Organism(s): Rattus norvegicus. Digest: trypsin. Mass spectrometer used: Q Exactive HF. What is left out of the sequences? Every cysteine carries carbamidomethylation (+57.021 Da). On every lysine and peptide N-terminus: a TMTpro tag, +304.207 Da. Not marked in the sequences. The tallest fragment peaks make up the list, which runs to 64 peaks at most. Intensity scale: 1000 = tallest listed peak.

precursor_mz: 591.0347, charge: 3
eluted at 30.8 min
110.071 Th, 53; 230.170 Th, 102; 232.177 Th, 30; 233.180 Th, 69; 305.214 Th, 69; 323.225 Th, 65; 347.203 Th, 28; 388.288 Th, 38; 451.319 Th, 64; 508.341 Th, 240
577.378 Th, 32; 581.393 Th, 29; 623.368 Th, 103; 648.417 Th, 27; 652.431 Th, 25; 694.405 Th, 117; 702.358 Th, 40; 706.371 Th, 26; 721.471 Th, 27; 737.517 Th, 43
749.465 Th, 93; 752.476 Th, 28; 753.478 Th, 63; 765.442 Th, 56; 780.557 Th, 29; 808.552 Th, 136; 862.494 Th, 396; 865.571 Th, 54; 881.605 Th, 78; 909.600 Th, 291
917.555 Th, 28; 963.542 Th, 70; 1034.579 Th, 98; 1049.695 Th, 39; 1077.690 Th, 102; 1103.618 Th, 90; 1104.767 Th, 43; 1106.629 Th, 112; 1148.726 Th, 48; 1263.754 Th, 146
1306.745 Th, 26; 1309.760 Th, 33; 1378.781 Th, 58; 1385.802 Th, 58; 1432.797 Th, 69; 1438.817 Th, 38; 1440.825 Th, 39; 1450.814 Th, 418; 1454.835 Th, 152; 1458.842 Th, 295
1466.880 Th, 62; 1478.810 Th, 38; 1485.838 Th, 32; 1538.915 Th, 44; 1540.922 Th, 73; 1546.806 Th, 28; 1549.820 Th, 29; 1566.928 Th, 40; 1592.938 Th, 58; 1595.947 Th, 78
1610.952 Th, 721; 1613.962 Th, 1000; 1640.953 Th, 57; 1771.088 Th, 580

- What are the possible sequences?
  KATPAADGK (confidence 99%)

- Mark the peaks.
  - whole tag, 305.21
- y1, 451.32
- y2, 508.34
- y3, 623.37
- y4, 694.41
- b1, 737.52
- y5, 765.44
- a2, 780.56
- b2, 808.55
- y6, 862.49
- a3, 881.61
- b3, 909.60
- y7, 963.54
- y8, 1034.58
- a5, 1049.70
- b5, 1077.69
- b6, 1148.73
- b7, 1263.75
- parent, 1771.09

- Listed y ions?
  y1, y2, y3, y4, y5, y6, y7 and y8.

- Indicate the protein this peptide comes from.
  Cell cycle exit and neuronal differentiation protein 1 (Cend1, Q5FVI4), residues 25 to 33.

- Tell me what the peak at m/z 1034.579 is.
  The ion observed at m/z 1034.579 is y8. It represents the last 8 residues (ATPAADGK), charge 1+.

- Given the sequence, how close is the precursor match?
  Computed m/z 591.0346, giving +0.1 ppm error.